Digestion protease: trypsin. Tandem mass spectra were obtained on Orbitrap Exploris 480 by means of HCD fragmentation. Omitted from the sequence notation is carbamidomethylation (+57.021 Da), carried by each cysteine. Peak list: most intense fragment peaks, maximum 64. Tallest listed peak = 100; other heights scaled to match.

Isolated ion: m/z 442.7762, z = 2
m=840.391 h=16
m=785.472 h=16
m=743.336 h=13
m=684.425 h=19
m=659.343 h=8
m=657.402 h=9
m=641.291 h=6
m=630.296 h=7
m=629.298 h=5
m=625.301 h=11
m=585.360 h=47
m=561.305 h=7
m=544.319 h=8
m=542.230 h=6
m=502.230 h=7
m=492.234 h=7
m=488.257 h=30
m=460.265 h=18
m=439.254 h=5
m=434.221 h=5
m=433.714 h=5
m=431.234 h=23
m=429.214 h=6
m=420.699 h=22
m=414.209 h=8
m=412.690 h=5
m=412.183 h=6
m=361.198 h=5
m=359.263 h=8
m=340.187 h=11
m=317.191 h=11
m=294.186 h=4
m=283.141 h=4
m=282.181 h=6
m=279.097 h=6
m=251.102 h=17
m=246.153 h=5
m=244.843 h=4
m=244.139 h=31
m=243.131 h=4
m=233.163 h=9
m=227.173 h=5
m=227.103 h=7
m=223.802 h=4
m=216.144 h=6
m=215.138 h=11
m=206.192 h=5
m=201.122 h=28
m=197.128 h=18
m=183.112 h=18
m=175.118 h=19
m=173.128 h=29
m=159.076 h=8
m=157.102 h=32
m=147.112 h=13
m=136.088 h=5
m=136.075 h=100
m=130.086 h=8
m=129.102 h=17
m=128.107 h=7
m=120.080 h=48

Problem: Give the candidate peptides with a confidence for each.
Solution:
1. VTVPELVK (very strong, 98%)

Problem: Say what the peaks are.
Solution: y5 = 585.360, a2 = 173.128, b2 = 201.122, y6 = 684.425, b2-H2O = 183.112, y1-H2O = 129.102, y7 = 785.472, y1 = 147.112, internal PEL = 340.187, y1-NH3 = 130.086, y3 = 359.263, b3-H2O = 282.181, internal VPEL = 439.254

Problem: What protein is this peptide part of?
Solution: GDP-mannose 4,6 dehydratase 1 (bre-1, Q18801), residues 376 to 383.